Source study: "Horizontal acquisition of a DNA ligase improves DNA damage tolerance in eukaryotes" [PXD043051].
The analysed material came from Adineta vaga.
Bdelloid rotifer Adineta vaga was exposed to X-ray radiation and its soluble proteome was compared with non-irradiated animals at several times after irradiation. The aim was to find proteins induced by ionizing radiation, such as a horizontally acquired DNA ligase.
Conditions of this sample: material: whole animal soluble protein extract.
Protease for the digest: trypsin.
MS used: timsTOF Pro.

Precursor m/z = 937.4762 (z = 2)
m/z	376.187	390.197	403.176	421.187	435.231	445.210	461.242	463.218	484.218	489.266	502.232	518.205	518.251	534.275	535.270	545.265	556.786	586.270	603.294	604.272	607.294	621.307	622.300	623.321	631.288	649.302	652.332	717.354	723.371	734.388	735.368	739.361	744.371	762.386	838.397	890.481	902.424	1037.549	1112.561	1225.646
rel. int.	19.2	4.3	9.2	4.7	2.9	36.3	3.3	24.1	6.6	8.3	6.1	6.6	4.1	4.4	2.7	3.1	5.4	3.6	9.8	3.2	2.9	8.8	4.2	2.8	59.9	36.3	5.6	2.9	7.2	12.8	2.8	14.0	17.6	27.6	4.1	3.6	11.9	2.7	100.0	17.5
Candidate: DIFSWLPLYSYVDAGK, 0.99
Modifications: none; Formula: C91H128N18O25; Precursor mass error: +4.3 ppm; Intensity explained: 85%; Bond coverage: 9 of 15; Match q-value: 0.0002; Residues the ladder does not order: D1-F3, P7-L8, D13-K16
What each peak is: 1112.561: y10; 631.288: b5-18; 445.210: b4-18; 649.302: b5; 762.386: b6; 463.218: b4; 376.187: b3; 744.371: b6-18; 1225.646: y11; 739.361: y7; 734.388: a6; 902.424: y8; 403.176: internal FSW-18; 621.307: a5; 489.266: y5; 723.371: internal PLYSYV; 652.332: y6; 556.786: y10(2+); 421.187: internal FSW; 390.197: y4; 461.242: internal PLYS